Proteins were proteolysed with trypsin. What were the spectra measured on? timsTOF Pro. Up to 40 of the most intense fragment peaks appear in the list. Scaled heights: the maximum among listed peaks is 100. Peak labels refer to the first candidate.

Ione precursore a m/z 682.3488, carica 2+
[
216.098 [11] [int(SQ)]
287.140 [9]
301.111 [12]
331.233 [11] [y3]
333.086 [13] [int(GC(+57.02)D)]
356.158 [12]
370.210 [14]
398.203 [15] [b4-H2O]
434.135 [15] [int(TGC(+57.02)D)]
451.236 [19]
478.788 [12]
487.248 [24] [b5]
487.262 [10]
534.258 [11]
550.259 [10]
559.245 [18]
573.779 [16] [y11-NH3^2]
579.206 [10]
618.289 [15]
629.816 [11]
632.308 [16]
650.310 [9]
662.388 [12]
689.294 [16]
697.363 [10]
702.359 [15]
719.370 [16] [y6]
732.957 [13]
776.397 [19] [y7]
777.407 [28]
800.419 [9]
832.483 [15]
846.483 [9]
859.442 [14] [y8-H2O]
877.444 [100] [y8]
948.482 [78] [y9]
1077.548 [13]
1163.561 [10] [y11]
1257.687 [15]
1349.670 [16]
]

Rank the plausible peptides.
SLSQATGC(+57.02)DILAK (secure)